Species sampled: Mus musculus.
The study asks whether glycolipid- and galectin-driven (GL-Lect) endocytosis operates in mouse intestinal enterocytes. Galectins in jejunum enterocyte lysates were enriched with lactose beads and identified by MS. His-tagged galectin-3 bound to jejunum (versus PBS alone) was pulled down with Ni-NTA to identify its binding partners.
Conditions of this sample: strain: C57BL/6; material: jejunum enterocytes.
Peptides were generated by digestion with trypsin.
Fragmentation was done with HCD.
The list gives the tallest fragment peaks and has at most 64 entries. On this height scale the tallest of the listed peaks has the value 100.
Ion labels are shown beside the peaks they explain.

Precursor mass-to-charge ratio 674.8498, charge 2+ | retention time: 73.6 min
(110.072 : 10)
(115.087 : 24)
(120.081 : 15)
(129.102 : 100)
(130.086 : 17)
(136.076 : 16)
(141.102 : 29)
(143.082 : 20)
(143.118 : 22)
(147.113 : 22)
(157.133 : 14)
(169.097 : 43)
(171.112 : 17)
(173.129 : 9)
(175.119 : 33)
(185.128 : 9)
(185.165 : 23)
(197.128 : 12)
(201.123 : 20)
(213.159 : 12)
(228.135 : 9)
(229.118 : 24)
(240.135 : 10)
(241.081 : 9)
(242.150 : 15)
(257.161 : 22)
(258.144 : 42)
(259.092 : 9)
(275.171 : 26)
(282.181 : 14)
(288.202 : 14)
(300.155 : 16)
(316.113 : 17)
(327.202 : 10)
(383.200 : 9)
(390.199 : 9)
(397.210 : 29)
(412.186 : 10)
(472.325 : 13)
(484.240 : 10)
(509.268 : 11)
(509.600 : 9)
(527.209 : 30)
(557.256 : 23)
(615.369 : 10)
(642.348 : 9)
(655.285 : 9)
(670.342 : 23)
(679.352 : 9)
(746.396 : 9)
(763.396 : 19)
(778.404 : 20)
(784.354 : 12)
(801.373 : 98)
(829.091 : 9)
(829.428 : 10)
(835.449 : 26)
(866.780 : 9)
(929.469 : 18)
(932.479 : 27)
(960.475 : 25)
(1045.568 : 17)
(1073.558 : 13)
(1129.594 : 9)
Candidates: unknown